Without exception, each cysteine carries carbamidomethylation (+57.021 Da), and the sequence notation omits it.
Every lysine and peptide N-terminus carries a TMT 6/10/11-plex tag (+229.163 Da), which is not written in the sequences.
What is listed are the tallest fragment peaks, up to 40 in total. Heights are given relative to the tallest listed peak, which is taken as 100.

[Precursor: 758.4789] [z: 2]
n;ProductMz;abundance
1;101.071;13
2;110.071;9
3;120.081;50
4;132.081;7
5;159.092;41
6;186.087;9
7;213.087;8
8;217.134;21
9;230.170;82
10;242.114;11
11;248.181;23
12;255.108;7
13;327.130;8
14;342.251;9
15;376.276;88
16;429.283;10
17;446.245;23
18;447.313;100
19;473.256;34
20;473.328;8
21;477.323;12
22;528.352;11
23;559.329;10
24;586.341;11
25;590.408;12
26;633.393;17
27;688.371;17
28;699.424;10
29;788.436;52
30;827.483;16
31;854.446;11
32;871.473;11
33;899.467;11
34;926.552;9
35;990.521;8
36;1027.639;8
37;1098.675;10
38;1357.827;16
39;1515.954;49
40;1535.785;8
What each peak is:
  376.276 y1 +K
  477.323 y2 +T
  590.408 y3 +L
  473.256 b3 +GAD
  586.341 b4 +L
  699.424 b5 +L
  827.483 b6 +Q
  926.552 b7 +V
  1515.954 p
  101.071 Q immonium
  230.170 whole tag
Sequence: GADLLQVLTK
Confidence: confident
Mods: only the fixed ones | Calculated monoisotopic mass: 1514.9438 Da | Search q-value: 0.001 | Species: Homo sapiens | Termini: one end was not made by the enzyme | Order not shown by the fragments: G1-D3

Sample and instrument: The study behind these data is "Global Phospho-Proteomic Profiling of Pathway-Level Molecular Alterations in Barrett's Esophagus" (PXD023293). Organism of origin: Homo sapiens. Recorded for this sample: material: esophageal biopsy; multiplexed: Barrett's esophagus, paired adjacent normal and non-Barrett's control biopsies. The digesting enzyme was trypsin. MS used: Q Exactive HF-X. These are deconvoluted peaks, so an ion of higher charge, the precursor included, can appear at its 1+ m/z.